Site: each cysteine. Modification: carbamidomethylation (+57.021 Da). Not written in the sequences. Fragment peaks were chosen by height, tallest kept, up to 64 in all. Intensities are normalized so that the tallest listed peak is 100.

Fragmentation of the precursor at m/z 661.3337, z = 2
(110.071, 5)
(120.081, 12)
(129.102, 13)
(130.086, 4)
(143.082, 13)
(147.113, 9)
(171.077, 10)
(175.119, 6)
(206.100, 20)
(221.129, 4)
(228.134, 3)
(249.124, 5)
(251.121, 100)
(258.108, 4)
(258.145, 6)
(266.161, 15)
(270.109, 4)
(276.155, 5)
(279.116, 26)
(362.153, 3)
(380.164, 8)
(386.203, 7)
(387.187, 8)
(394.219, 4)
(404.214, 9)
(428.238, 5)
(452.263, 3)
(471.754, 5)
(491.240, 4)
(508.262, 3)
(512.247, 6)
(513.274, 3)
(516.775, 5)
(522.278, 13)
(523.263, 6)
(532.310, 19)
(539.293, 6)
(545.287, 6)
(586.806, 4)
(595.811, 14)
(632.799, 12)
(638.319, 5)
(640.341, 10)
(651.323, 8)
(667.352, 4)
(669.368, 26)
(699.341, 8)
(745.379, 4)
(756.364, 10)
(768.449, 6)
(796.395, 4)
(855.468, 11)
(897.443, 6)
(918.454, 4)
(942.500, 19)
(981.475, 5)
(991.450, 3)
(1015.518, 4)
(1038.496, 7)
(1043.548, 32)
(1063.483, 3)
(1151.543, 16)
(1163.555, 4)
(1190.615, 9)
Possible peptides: {"MFTSSVHKQEK": "99%"}
Error: +2.4 ppm | Matched intensity: 67% | Bonds covered: 9 of 10 | Species: Homo sapiens | Observed mass: 1320.653 Da
Annotated peaks: 147.113: y1 +K, 276.155: y2 +E, 404.214: y3 +Q, 532.310: y4 +K, 669.368: y5 +H, 855.468: y7 +SV, 428.238: y7^2, 942.500: y8 +S, 471.754: y8^2, 1043.548: y9 +T, 522.278: y9^2, 1190.615: y10 +F, 595.811: y10^2, 279.116: b2 +MF, 380.164: b3 +T, 918.454: b8, 129.102: y1-18, 130.086: y1-17, 258.145: y2-18, 386.203: y3-18, 387.187: y3-17, 513.274: y9-18^2, 586.806: y10-18^2, 362.153: b3-18, 251.121: a2, 221.129: internal FT-28, 249.124: internal FT, 258.108: internal QE, 266.161: internal HK, 394.219: internal HKQ, 452.263: internal SVHK, 523.263: internal HKQE, 110.071: imm(H), 120.081: imm(F)

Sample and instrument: Material from Homo sapiens was analysed. Sample conditions: clinical group: histologically normal; time: adult; material: testis; extract: basic reversed-phase peptide fractionation; method: basic reversed-phase fractionation, LTQ Orbitrap Elite; fraction: 10. Peptides were produced with trypsin as the protease. The data were collected using HCD fragmentation.